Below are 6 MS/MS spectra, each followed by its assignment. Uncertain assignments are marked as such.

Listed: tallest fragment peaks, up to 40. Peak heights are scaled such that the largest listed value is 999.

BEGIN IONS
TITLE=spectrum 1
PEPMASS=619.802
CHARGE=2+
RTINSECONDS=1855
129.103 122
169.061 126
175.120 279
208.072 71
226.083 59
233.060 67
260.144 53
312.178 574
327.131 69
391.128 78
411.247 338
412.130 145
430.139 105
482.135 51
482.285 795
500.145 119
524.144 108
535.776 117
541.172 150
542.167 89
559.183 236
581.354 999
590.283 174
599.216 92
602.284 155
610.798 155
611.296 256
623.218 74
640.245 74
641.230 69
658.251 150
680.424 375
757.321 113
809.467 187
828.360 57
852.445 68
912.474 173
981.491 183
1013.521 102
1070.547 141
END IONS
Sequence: [Gln->pyro-Glu]-QGTC[Carbamidomethyl]EVVAVHR
Confidence: very strong
Molecular formula: C51H83N17O17S | Calculated mass: 1237.5874 Da | Taxon: Homo sapiens | Neutral mass: 1237.589 Da
Identified fragments: 169.061 (b2), 175.120 (y1), 312.178 (y2), 391.128 (internal-TC[Carbamidomethyl]E), 411.247 (y3), 412.130 (b4-H2O), 430.139 (b4), 482.285 (y4), 535.776 (y9++), 541.172 (b5-H2O), 559.183 (b5), 581.354 (y5), 610.798 (prec-H2O++), 640.245 (b6-H2O), 641.230 (b6-NH3), 658.251 (b6), 680.424 (y6), 757.321 (b7), 809.467 (y7), 828.360 (b8), 1070.547 (y9)

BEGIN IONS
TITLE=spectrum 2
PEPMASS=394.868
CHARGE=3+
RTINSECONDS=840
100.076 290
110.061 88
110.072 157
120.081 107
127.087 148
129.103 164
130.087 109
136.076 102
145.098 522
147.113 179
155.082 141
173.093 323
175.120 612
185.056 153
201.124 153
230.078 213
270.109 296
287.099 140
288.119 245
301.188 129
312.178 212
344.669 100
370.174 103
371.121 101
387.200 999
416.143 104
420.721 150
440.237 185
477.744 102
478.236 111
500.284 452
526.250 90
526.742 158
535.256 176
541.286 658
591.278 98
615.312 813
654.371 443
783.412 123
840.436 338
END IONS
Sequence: LNN[Deamidated]GEITQHR
Confidence: moderate
Runners-up: LN[Deamidated]NGEITQHR (very weak)
The peaks do not settle the modification site.
Taxon: Homo sapiens | Neutral mass: 1181.582 Da
Identified fragments for the first candidate: 110.072 (imm(H)), 175.120 (y1), 287.099 (internal-NN[Deamidated]G), 312.178 (y2), 416.143 (internal-NN[Deamidated]GE), 420.721 (y7++), 440.237 (y3), 478.236 (y8++), 526.250 (y9-H2O++), 526.742 (y9-NH3++), 535.256 (y9++), 541.286 (y4), 654.371 (y5), 783.412 (y6), 840.436 (y7)

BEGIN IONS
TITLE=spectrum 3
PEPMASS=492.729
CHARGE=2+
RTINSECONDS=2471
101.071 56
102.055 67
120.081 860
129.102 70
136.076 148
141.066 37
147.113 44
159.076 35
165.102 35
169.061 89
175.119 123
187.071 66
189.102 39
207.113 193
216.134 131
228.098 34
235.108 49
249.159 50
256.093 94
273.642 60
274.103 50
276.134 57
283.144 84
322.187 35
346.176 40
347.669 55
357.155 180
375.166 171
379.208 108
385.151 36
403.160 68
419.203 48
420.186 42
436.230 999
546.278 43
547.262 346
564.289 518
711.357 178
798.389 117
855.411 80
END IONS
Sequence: Q[Deamidated]GSFQGGFR
Confidence: very strong
Molecular formula: C43H61N13O14 | Calculated mass: 983.4461 Da | Neutral mass: 983.443 Da
Identified fragments: 101.071 (imm(Q)), 102.055 (a1), 120.081 (imm(F)), 159.076 (a2), 169.061 (b2-H2O), 175.119 (y1), 187.071 (b2), 207.113 (internal-SF-CO), 235.108 (internal-SF), 256.093 (b3-H2O), 274.103 (b3), 276.134 (internal-FQ), 322.187 (y2), 347.669 (y6-NH3++), 379.208 (y3), 403.160 (b4-H2O), 419.203 (y4-NH3), 420.186 (internal-GSFQ), 436.230 (y4), 547.262 (y5-NH3), 564.289 (y5), 711.357 (y6), 798.389 (y7), 855.411 (y8)

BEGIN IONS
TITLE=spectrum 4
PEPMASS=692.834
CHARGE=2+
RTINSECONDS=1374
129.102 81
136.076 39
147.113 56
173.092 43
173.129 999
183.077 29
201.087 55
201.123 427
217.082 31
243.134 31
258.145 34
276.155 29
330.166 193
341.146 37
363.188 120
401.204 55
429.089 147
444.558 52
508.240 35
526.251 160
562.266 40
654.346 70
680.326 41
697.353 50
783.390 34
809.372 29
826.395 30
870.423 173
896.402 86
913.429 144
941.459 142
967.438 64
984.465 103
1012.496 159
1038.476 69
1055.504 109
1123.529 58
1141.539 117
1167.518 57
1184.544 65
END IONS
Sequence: SLEAASEK[Carbamyl]YSEK
Confidence: very strong
Molecular formula: C58H93N15O24 | Calculated mass: 1383.6518 Da | Taxon: Homo sapiens | Neutral mass: 1383.653 Da
Identified fragments: 129.102 (y1-H2O), 136.076 (imm(Y)), 147.113 (y1), 173.092 (internal-EA-CO), 173.129 (a2), 183.077 (internal-EA-H2O), 201.087 (internal-EA), 201.123 (b2), 217.082 (internal-SE), 243.134 (internal-LE), 258.145 (y2-H2O), 276.155 (y2), 330.166 (b3), 363.188 (y3), 401.204 (b4), 508.240 (y4-H2O), 526.251 (y4), 680.326 (y5-NH3), 697.353 (y5), 809.372 (y6-NH3), 826.395 (y6), 896.402 (y7-NH3), 913.429 (y7), 967.438 (y8-NH3), 984.465 (y8), 1038.476 (y9-NH3), 1055.504 (y9), 1167.518 (y10-NH3), 1184.544 (y10)

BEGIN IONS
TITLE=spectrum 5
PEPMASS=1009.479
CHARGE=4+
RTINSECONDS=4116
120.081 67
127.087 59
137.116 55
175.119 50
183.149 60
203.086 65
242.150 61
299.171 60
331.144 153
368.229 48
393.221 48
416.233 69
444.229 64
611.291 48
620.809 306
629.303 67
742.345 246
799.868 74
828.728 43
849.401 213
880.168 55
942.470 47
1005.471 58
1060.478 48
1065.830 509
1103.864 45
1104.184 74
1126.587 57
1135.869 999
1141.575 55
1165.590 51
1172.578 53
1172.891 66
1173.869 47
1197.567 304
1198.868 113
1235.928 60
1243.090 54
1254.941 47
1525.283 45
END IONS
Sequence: AMAGLGQPLPQ[Deamidated]EELDAMIREADVDQDGRVNYEEFAR
Confidence: weak
Runners-up: AMAGLGQPLPQEELDAMIREADVDQDGRVNYEEFAR isolated at M+1 (weak)
Either deamidation, or the instrument picked a heavier isotope.
Taxon: Homo sapiens | Neutral mass: 4033.887 Da
Identified fragments for the first candidate: 120.081 (imm(F)), 175.119 (y1), 203.086 (b2), 242.150 (internal-AGL), 299.171 (internal-LGQ), 331.144 (b4), 393.221 (y3), 416.233 (a5), 444.229 (b5), 611.291 (b7-H2O), 620.809 (y10++), 629.303 (b7), 742.345 (y12++), 799.868 (y13++), 828.728 (y21+++), 849.401 (y14++), 1103.864 (y28+++), 1165.590 (y9-H2O)

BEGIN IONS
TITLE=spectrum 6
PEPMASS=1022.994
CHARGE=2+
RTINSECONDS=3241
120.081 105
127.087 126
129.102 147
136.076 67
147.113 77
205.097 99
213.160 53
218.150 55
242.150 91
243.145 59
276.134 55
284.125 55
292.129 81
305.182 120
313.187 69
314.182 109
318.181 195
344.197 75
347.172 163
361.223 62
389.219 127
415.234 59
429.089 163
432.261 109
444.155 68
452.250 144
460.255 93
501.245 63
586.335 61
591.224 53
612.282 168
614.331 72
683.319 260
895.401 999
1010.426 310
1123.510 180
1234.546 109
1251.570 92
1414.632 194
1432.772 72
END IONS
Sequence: FGIAAK[Carbamyl]YQIDPDAC[Carbamidomethyl]FSAK
Confidence: very strong
Molecular formula: C92H137N23O28S | Calculated mass: 2043.9724 Da | Taxon: Homo sapiens | Neutral mass: 2043.973 Da
Identified fragments: 120.081 (imm(F)), 129.102 (y1-H2O), 136.076 (imm(Y)), 147.113 (y1), 205.097 (b2), 218.150 (y2), 242.150 (internal-QI), 243.145 (internal-AK[Carbamyl]), 284.125 (internal-PDA), 292.129 (internal-YQ), 305.182 (y3), 313.187 (internal-GIAA), 314.182 (internal-AAK[Carbamyl]), 318.181 (b3), 361.223 (a4), 389.219 (b4), 432.261 (a5), 444.155 (internal-PDAC[Carbamidomethyl]), 452.250 (y4), 460.255 (b5), 591.224 (internal-PDAC[Carbamidomethyl]F), 612.282 (y5), 614.331 (b6-NH3), 683.319 (y6), 895.401 (y8), 1010.426 (y9), 1123.510 (y10), 1234.546 (y11-NH3), 1251.570 (y11), 1414.632 (y12)

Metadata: The origin of the sample is Homo sapiens. enzyme=trypsin. The method of fragmentation was HCD.